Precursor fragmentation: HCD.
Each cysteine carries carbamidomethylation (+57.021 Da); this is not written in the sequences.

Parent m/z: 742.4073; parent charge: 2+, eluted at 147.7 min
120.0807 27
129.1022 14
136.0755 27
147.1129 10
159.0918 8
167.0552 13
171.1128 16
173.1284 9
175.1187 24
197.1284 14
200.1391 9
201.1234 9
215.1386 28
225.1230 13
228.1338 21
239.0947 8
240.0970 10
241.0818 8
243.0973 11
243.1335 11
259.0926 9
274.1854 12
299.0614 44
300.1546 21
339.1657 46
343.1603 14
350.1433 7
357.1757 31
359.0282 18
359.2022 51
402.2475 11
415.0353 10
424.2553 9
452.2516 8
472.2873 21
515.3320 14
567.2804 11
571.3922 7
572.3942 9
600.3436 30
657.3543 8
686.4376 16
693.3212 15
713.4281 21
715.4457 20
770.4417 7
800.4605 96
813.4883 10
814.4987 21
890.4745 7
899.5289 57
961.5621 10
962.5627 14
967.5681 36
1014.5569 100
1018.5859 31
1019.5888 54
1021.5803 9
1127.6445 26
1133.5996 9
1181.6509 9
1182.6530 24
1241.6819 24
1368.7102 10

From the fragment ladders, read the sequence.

The precursor ion at m/z 742.4073 carries charge 2+, so its neutral mass is 1482.800 Da.

y series | from C-terminus | start H2O + H+ (19.018):
y1 175.1187: +156.1009 = R
y3 359.2022: +184.0835 = possibly P + S (order not shown)
y4 472.2873: +113.0851 = L/I
y5 600.3436: +128.0563 = Q
y6 713.4281: +113.0845 = L/I
y7 800.4605: +87.0324 = S
y8 899.5289: +99.0684 = V
y9 1014.5569: +115.0280 = D
y10 1127.6445: +113.0876 = L/I
y11 1241.6819: +114.0374 = N
Mass difference, last y ion to MH+: 242.13 = possibly E + L/I, or K + N (order not shown)

b ladder (N-terminus first), start = proton (1.007):
b2 243.1335: +242.1262 = possibly E + L/I, or K + N (order not shown)
b3 357.1757: +114.0422 = N

From these steps alone: [242.1262 Da]NLDVSLQL[184.0835 Da]R. Mass does not tell L from I, so L stands for either.

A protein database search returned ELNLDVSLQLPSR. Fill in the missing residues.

Gap 242.1262 -> EL (242.127)
Gap 184.0835 -> PS (184.085)
Its calculated mass is 1482.804 Da, and the precursor gives 1482.800.

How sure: 99%
Interpreted peaks: 1014.5569 is y9; 800.4605 is y7; 899.5289 is y8; 359.2022 is y3; 339.1657 is b3-H2O; 357.1757 is b3; 600.3436 is y5; 215.1386 is a2; 1127.6445 is y10; 175.1187 is y1; 1241.6819 is y11; 472.2873 is y4; 713.4281 is y6; 228.1338 is internal-LN; 343.1603 is internal-NLD; 225.1230 is b2-H2O; 243.1335 is b2; 567.2804 is b5-H2O; 173.1284 is internal-SL-CO; 201.1234 is internal-SL; 200.1391 is internal-LN-CO; 452.2516 is b4-H2O